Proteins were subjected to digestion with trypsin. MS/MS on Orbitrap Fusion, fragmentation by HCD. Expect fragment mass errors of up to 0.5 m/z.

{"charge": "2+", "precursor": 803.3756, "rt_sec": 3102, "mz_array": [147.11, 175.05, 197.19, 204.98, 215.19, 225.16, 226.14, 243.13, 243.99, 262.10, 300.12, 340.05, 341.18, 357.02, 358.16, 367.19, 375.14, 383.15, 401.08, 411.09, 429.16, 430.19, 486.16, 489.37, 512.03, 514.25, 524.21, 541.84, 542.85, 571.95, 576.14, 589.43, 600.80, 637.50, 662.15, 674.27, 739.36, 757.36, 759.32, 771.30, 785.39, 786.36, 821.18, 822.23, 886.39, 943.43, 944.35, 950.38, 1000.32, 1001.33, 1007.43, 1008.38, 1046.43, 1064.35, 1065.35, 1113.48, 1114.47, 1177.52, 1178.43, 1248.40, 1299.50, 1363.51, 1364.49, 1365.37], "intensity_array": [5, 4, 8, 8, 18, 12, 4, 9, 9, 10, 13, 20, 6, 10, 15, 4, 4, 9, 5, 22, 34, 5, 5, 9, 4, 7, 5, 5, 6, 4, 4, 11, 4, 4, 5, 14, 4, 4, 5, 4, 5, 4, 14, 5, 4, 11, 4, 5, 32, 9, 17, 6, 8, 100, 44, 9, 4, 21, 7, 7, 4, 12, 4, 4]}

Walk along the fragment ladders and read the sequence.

The precursor sits at m/z 803.3756 with charge 2+, so the neutral mass is 1604.737 Da.

Take water plus a proton (19.018) as the start and read the y series from the C-terminus:
y1 147.11: +128.09 = K/Q
y2 262.10: +114.99 = D
y3 375.14: +113.04 = L/I
y4 489.37: +114.23 = N
y6 674.27: +184.90 = a gap, perhaps A + N, or G + K/Q
y7 821.18: +146.91 = perhaps F, or M(+15.99)
y8 950.38: +129.20 = E
y9 1007.43: +57.05 = G
y10 1064.35: +56.92 = G
y11 1177.52: +113.17 = L/I
y12 1248.40: +70.88 = A
y13 1363.51: +115.11 = D
Remaining mass between the last y ion and MH+: 242.23 = a gap, perhaps E + L/I, or K/Q + N

Start at 1.007 (a proton) and follow the b series from the N-terminus:
b2 243.13: +242.12 = a gap, perhaps E + L/I, or K/Q + N
b3 358.16: +115.03 = D
b4 429.16: +71.00 = A
b? 785.39: +356.23 = a gap, not read here

The steps fix <gap 242.12>DALGGE<gap 146.91><gap 184.90>NLD(K/Q), where a mass stands for residues that they leave open. Any L could be I.

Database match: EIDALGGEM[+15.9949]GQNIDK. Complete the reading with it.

Gap 242.12 -> EI (242.127)
Gap 146.91 -> M[+15.9949] (147.035)
Gap 184.90 -> GQ (185.080)
Its calculated mass is 1604.735 Da, and the precursor gives 1604.737.

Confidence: very strong
Ions assigned: 147.11 = y1 | 262.10 = y2 | 375.14 = y3 | 489.37 = y4 | 674.27 = y6 | 821.18 = y7 | 950.38 = y8 | 1007.43 = y9 | 1064.35 = y10 | 1177.52 = y11 | 589.43 = y11(2+) | 1248.40 = y12 | 1363.51 = y13 | 243.13 = b2 | 358.16 = b3 | 429.16 = b4 | 785.39 = b8 | 1046.43 = y10-H2O | 225.16 = b2-H2O | 340.05 = b3-H2O | 524.21 = b5-H2O | 215.19 = a2 | 401.08 = a4 | 514.25 = a5 | 757.36 = a8 | 411.09 = b4-H2O or y7(2+) | 430.19 = b4 iso1 | 822.23 = y7 iso1 | 1008.38 = y9 iso1 | 1065.35 = y10 iso1 | 1178.43 = y11 iso1 | 1364.49 = y13 iso1